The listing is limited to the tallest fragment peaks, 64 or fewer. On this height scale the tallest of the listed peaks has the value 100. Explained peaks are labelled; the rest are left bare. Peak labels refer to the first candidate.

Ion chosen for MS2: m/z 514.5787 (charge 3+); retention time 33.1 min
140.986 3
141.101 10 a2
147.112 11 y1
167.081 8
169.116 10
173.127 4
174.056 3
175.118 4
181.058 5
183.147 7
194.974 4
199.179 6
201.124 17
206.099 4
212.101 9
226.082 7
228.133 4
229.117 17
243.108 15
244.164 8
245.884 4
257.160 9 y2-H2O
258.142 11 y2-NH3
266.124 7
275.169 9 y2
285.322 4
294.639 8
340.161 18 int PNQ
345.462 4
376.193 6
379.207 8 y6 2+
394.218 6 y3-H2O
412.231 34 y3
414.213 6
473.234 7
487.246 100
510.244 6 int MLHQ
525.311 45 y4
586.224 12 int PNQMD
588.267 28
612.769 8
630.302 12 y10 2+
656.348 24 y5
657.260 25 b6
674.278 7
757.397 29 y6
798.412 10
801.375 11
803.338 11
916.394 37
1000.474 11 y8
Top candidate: APNQMDQTMLHQK
P(correct): 0.99
Mods: none | Monoisotopic mass: 1540.7126 Da | Precursor error: +1.1 ppm | Explained intensity: 41% | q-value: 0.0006 | Order not shown by the fragments: A1-N3, Q4-M5

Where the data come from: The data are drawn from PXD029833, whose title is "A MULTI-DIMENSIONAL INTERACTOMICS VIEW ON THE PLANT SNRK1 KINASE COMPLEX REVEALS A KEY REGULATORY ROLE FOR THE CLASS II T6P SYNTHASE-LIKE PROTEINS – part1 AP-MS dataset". organism=Arabidopsis thaliana. Protease for the digest: trypsin.